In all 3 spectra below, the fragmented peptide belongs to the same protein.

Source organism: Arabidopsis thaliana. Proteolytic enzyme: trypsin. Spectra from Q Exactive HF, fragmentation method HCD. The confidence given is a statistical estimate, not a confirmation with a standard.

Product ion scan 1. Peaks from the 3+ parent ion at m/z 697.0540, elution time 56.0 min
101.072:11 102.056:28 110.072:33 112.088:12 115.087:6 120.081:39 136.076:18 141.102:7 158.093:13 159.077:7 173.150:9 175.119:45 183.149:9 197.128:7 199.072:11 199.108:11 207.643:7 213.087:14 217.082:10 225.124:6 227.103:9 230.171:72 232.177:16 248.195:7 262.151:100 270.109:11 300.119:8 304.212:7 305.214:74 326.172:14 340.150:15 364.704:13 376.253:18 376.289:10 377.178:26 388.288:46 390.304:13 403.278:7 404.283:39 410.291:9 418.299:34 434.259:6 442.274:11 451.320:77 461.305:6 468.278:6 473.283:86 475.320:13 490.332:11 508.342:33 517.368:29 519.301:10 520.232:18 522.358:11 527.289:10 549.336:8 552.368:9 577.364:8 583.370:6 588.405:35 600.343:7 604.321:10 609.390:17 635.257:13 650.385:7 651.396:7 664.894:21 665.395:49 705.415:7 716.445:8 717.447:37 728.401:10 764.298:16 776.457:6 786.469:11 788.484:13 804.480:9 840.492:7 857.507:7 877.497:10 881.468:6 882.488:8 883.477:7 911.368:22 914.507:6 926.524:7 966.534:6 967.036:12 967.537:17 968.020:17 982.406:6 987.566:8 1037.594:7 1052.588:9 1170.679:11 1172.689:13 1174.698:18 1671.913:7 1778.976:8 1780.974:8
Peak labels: 175.119 (y1 +R) | 262.151 (y2 +S) | 377.178 (y3 +D) | 1037.594 (y6 +IK[+304.2071]D) | 519.301 (y6²⁺) | 418.299 (b1 +[+304.2071]-I) | 549.336 (b2 +M) | 650.385 (b3 +T) | 914.507 (b11²⁺) | 158.093 (y1-NH3) | 390.304 (a1) | 112.088 (imm R-NH3) | 305.214 (tag ion)
Sequence: [+304.2071]-IMTSTVDIK[+304.2071]DDSR
ID confidence: very high

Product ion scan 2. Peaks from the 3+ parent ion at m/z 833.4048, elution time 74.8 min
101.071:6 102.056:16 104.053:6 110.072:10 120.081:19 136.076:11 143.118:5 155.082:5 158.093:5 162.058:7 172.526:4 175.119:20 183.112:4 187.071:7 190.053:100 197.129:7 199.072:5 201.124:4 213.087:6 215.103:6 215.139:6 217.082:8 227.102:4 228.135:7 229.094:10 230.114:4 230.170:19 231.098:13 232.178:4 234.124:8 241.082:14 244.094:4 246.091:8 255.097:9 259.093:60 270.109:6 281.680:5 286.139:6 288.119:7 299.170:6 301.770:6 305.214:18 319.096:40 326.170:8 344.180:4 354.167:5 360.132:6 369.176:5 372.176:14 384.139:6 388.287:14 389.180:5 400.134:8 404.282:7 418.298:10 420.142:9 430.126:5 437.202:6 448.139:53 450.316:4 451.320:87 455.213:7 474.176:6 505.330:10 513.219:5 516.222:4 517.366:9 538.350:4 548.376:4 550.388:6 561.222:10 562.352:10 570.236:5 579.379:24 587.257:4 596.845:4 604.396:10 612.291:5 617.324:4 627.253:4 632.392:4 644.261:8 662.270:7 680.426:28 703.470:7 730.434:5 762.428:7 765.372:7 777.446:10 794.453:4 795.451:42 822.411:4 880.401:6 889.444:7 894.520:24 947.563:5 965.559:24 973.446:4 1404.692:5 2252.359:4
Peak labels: 451.320 (y1 +K[+304.2071]) | 579.379 (y2 +Q) | 680.426 (y3 +T) | 795.451 (y4 +D) | 894.520 (y5 +V) | 965.559 (y6 +A) | 596.845 (y8²⁺ +NL) | 190.053 (b1 +[+42.0106]-M[+15.9949]) | 319.096 (b2 +E) | 448.139 (b3 +E) | 561.222 (b4 +I) | 662.270 (b5 +T) | 562.352 (y2-NH3) | 281.680 (y2-NH3²⁺) | 777.446 (y4-H2O) | 255.097 (b2-CH4SO) | 384.139 (b3-CH4SO) | 430.126 (b3-H2O) | 644.261 (b5-H2O) | 162.058 (a1) | 420.142 (a3) | 187.071 (int EG) | 197.129 (int IT-H2O) | 199.072 (int DT-H2O) | 213.087 (int TE-H2O) | 215.103 (int VD) | 215.139 (int IT) | 217.082 (int DT) | 228.135 (int NL) | 229.094 (int NN) | 230.114 (int TQ) | 231.098 (int TE) | 241.082 (int EE-H2O) | 246.091 (int NM) | 259.093 (int EE) | 270.109 (int TEG-H2O) | 286.139 (int EGV) | 288.119 (int TEG) | 299.170 (int NLA) | 326.170 (int EIT-H2O) | 344.180 (int EIT) | 354.167 (int EEI-H2O) | 360.132 (int NNM) | 372.176 (int EEI) | 474.176 (int NNMN) | 101.071 (imm Q) | 102.056 (imm E) | 104.053 (imm M) | 305.214 (tag ion)
Sequence: [+42.0106]-M[+15.9949]EEITEGVNNMNLAVDTQK[+304.2071]
ID confidence: very high

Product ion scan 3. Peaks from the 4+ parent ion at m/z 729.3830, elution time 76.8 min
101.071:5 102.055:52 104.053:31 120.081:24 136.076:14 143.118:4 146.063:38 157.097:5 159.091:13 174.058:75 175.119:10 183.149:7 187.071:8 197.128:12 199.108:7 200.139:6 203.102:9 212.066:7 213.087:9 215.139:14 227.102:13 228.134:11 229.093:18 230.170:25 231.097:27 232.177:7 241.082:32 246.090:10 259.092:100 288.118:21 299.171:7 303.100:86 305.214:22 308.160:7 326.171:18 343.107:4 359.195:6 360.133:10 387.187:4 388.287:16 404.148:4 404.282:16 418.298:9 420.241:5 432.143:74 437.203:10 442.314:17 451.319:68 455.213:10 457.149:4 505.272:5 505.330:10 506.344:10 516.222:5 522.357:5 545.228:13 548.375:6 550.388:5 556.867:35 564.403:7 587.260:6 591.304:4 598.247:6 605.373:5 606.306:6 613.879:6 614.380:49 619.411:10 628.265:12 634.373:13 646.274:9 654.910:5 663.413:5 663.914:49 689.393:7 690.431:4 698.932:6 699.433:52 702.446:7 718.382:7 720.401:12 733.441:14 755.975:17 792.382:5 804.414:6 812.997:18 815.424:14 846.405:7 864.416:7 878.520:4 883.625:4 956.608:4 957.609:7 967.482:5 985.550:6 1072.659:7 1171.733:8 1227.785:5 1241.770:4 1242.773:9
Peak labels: 451.319 (y1 +K[+304.2071]) | 883.625 (y2 +K[+304.2071]) | 442.314 (y2²⁺) | 506.344 (y3²⁺ +Q) | 556.867 (y4²⁺ +T) | 614.380 (y5²⁺ +D) | 663.914 (y6²⁺ +V) | 699.433 (y7²⁺ +A) | 755.975 (y8²⁺ +L) | 812.997 (y9²⁺ +N) | 878.520 (y10²⁺ +M) | 174.058 (b1 +[+42.0106]-M) | 303.100 (b2 +E) | 432.143 (b3 +E) | 545.228 (b4 +I) | 646.274 (b5 +T) | 605.373 (y5-H2O²⁺) | 654.910 (y6-H2O²⁺) | 690.431 (y7-H2O²⁺) | 628.265 (b5-H2O) | 146.063 (a1) | 404.148 (a3) | 157.097 (int GV) | 187.071 (int EG) | 197.128 (int IT-H2O) | 200.139 (int NL-CO) | 203.102 (int TE-CO) | 213.087 (int TE-H2O) | 215.139 (int IT) | 228.134 (int NL) | 229.093 (int NN) | 231.097 (int TE) | 241.082 (int EE-H2O) | 246.090 (int NM) | 259.092 (int EE) | 288.118 (int TEG) | 299.171 (int NLA) | 360.133 (int NNM) | 387.187 (int TEGV) | 101.071 (imm Q) | 102.055 (imm E) | 104.053 (imm M) | 305.214 (tag ion)
Sequence: [+42.0106]-MEEITEGVNNMNLAVDTQK[+304.2071]K[+304.2071]
ID confidence: very high

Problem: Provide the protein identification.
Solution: Alba DNA/RNA-binding protein (IRP5, Q9LP53).

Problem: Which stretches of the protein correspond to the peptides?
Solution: MEEITEGVNNMNLAVDTQK (1-19), MEEITEGVNNMNLAVDTQKK (1-20), IMTSTVDIKDDSR (79-91).

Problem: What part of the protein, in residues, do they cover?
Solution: Together they cover 33 out of 130 residues (25%).